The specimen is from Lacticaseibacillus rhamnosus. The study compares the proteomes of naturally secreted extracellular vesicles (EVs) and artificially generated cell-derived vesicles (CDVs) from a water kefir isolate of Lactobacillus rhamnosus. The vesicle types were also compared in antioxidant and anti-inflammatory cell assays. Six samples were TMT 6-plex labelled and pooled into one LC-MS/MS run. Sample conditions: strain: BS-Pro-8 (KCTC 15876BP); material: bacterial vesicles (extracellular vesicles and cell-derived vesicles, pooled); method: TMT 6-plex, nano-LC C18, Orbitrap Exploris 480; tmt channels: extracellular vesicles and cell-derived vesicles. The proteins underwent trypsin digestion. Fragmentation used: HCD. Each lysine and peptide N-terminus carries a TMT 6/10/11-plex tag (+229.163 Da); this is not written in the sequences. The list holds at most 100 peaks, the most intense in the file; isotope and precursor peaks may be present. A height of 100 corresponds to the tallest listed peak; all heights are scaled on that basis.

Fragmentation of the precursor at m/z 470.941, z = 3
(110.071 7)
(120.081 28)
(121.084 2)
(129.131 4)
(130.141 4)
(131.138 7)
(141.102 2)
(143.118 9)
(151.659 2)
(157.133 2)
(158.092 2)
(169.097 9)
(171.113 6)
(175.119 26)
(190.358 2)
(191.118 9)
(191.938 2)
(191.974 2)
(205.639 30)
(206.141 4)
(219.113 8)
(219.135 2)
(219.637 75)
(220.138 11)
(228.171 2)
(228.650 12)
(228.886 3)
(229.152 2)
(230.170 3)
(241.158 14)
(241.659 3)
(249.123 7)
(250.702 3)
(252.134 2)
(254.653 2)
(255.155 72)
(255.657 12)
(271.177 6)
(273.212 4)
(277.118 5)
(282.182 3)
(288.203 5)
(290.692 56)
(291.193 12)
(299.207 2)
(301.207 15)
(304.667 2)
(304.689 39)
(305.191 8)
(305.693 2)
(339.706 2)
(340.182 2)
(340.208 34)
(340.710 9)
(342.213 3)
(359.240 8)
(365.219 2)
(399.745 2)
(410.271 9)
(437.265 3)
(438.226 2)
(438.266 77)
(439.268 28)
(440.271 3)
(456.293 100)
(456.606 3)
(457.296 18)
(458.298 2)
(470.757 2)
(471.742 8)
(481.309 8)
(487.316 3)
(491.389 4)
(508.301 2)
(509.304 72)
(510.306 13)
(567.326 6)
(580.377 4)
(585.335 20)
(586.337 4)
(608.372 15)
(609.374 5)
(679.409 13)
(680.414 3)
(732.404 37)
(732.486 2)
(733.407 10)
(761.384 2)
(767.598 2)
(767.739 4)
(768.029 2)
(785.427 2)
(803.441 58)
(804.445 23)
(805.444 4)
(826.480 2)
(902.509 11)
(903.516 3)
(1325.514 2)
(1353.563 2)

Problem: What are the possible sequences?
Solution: AHAVAFEPAIR [almost certain]

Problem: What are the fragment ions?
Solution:
  110.071 imm(H)
  120.081 imm(F)
  121.084 imm(F) iso1
  129.131 reporter
  130.141 reporter
  131.138 reporter
  141.102 internal PA-CO
  143.118 internal AV-CO
  158.092 y1-NH3
  169.097 internal PA
  171.113 internal AV
  175.119 y1
  191.118 internal AF-CO
  219.113 internal AF
  219.637 b2²⁺
  220.138 b2²⁺ iso1
  228.650 y4²⁺
  229.152 y4²⁺ iso1
  230.170 cleaved tag
  249.123 internal FE-CO
  255.155 b3²⁺
  255.657 b3²⁺ iso1
  271.177 y2-NH3
  273.212 a1
  277.118 internal FE
  282.182 internal PAI
  288.203 y2
  301.207 b1
  304.689 b4²⁺
  305.191 b4²⁺ iso1
  305.693 b4²⁺ iso2
  340.208 b5²⁺
  340.710 b5²⁺ iso1
  342.213 y3-NH3
  359.240 y3
  410.271 a2
  438.266 b2
  439.268 b2 iso1
  440.271 b2 iso2
  456.293 y4
  457.296 y4 iso1
  458.298 y4 iso2
  481.309 a3
  509.304 b3
  510.306 b3 iso1
  567.326 y5-H2O
  580.377 a4
  585.335 y5
  586.337 y5 iso1
  608.372 b4
  609.374 b4 iso1
  679.409 b5
  680.414 b5 iso1
  732.404 y6
  733.407 y6 iso1
  785.427 y7-H2O
  803.441 y7
  804.445 y7 iso1
  805.444 y7 iso2
  826.480 b6
  902.509 y8
  903.516 y8 iso1

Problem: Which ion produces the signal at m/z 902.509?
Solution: Assignment for m/z 902.509: y8, i.e. the last 8 residues (VAFEPAIR), charge 1+.

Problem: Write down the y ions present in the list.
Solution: y1, y2, y3, y4, y5, y6, y7 and y8.

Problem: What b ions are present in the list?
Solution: b1, b2, b3, b4, b5 and b6.

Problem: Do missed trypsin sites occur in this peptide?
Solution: No site was missed.